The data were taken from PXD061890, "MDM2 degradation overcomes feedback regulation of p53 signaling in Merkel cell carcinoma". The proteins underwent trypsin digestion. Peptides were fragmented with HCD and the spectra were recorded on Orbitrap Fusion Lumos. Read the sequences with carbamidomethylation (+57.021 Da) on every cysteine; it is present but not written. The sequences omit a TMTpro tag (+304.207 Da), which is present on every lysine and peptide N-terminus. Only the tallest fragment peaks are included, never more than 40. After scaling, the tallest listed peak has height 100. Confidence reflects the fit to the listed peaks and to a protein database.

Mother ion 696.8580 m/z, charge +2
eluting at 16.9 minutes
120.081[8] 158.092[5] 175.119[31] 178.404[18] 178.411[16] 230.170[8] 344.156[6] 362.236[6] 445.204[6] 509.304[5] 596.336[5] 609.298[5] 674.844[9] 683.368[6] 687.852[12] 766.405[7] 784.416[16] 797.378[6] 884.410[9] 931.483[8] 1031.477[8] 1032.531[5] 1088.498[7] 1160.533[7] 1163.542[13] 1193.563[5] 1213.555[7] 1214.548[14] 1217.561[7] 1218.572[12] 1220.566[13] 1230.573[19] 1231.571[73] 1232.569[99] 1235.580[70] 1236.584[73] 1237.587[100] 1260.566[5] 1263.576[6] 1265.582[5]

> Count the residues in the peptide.
It has 10 residues.

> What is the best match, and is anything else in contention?
GFSSTFTGER
Confidence: firm, 99%
Other candidates: n/a

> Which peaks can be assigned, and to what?
175.119  y1+
609.298  y5+
797.378  y7+
884.410  y8+
1031.477  y9+
362.236  b1+
509.304  b2+
596.336  b3+
683.368  b4+
784.416  b5+
931.483  b6+
1032.531  b7+
158.092  y1-NH3+
344.156  y3-NH3+
445.204  y4-NH3+
766.405  b5-H2O+
687.852  p-H2O++
120.081  immonium F

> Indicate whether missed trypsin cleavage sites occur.
No missed cleavages.

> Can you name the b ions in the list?
b1, b2, b3, b4, b5, b6 and b7.